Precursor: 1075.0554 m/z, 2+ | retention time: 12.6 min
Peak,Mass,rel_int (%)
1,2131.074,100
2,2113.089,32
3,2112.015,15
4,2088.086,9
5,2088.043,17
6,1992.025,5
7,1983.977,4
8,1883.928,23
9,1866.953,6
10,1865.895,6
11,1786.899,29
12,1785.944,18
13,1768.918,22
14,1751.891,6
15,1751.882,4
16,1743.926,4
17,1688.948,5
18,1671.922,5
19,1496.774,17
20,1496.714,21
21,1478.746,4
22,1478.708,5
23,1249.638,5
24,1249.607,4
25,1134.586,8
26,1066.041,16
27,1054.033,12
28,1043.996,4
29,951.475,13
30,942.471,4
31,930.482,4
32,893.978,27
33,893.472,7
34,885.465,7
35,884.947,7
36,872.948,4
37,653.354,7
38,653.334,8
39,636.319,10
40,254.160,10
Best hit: RPGRGEPRFISVGYVDDTQ
Estimated probability: 90%
Elemental formula: C93H145N29O30
Precursor mass error: +11.6 ppm
Bonds covered: 5 of 18
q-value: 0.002
Assigned peaks: b2 at 254.160, b6-NH3 at 636.319, b6 at 653.354, b16-NH3++ at 885.465, b16++ at 893.978, b17-H2O++ at 942.471, b17++ at 951.475, precursor-H2O++ at 1066.041, y13-H2O at 1478.746, y13 at 1496.714, b15 at 1671.922, b16-H2O at 1768.918, b16 at 1786.899, b17-H2O at 1883.928

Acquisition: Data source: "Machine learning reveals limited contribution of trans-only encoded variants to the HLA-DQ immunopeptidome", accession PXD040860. Species of origin: Homo sapiens. The sample: run type: fraction series; strain: IHW09004; material: HLA-homozygous B lymphoblastoid cells; medium: RPMI with 15% fetal bovine serum and sodium pyruvate; extract: HLA-DQ-bound peptides (SPVL3 antibody affinity eluate); fraction: RP-HPLC fraction 20. No protease was used to prepare these peptides. Source instrument: TripleTOF 5600.